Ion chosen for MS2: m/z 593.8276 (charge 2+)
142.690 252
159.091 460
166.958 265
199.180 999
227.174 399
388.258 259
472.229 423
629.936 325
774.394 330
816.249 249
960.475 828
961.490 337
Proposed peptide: LLWEEQLQK [fairly high]
Mass error: +1.1 ppm
Bond coverage: 3 of 8
Source protein: Ferritin-like domain-containing protein (CPZ25_010205, A0A4P9C889)
Observed mass: 1185.641 Da
Residues whose order the peaks leave open: E4-Q6, L7-K9
What each peak is:
mz,ion
159.09,immonium W
199.18,a2
227.17,b2
388.26,y3
472.23,y7-NH3(2+)
774.39,y6
960.48,y7

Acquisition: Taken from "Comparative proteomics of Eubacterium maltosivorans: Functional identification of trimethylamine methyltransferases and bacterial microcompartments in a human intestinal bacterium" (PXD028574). Sampled organism(s): Eubacterium maltosivorans. Sample conditions: material: cells; medium: basal medium with 2.5 g/L peptone and 2.5 g/L yeast extract; treatment: betaine; dose: 20 mM; time: late exponential phase. The protease used was trypsin. Data were collected with HCD fragmentation on Orbitrap Exploris 480.